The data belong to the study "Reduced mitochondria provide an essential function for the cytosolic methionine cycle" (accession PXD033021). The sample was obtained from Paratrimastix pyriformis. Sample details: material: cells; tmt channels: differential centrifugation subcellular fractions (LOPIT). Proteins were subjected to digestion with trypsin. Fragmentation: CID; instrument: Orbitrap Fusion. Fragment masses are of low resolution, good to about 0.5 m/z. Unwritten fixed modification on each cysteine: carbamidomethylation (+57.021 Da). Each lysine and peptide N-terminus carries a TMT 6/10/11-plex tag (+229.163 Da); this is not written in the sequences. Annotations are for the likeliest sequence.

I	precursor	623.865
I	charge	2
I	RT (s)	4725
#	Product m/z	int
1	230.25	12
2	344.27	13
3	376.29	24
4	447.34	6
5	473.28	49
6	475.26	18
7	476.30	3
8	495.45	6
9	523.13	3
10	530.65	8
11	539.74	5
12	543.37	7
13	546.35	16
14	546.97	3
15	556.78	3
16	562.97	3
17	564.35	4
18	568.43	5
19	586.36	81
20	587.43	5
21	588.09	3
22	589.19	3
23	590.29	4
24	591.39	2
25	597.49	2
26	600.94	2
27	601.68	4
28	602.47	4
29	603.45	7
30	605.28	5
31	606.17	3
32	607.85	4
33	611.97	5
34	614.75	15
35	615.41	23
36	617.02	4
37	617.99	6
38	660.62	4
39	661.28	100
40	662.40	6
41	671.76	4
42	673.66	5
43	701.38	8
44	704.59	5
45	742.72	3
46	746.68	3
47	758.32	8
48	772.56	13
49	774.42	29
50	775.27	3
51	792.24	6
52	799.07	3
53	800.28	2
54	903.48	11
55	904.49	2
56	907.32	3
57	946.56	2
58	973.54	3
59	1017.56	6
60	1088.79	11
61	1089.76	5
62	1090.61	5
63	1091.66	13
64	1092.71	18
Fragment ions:
b4: 661.28
y3: 586.36
y2: 473.28
b5: 774.42
y1: 376.29
b2: 475.26
b3: 546.35
prec-H2O 2+: 614.75
y5: 772.56
b1: 344.27
y6: 903.48
y4: 701.38
b4 isotope: 662.40
a2: 447.34
y3-H2O: 568.43
y3 isotope: 587.43
b2 isotope: 476.30
b5 isotope: 775.27
y6 isotope: 904.49
Proposed peptide: NMADLPK (confidence 99%)
Mods: only the fixed ones; Calculated monoisotopic mass: 1245.7157 Da; Intensity explained: 62%; Cleavages seen: 6 of 6; Neutral mass: 1245.715 Da